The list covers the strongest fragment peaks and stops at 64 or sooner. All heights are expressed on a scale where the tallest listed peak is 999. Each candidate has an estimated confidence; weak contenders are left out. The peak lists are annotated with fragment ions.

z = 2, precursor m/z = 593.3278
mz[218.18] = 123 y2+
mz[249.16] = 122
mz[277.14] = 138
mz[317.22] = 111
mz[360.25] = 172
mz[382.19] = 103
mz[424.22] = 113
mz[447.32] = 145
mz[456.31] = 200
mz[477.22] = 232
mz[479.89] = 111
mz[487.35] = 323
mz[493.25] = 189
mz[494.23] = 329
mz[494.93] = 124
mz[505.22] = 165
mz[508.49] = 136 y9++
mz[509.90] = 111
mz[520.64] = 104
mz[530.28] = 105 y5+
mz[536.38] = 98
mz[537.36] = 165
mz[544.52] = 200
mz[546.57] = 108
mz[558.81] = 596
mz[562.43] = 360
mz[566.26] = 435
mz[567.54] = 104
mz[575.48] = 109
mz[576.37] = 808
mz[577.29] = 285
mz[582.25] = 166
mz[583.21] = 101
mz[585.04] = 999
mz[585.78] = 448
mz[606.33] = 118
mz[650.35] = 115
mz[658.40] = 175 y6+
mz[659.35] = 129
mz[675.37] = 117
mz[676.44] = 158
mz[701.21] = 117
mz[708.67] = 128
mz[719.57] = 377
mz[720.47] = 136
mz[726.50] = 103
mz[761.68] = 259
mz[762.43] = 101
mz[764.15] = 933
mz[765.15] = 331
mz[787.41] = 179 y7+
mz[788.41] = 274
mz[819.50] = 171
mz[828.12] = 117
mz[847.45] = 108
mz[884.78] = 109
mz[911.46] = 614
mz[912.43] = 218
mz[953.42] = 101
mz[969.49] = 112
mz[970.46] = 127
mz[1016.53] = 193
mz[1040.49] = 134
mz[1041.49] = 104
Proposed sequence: VADLEQQLAAK (0.90)
Error: +0.8 ppm; Intensity explained: 5%; From protein: Uncharacterized protein (CHLRE_07g336750v5, A0A2K3DKA0); Residues: 396-406; Order not shown by the fragments: V1-A2, D3-L4, Q7-A9, A10-K11

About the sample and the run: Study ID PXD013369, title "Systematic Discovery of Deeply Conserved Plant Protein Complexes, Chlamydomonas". Sample from Chlamydomonas reinhardtii. Experimental condition: run type: fraction series; material: whole cells; fraction: 50. Peptides were generated by digestion with trypsin. Peptides were fragmented with CID. The fragment scans are low resolution (about ±0.5 m/z).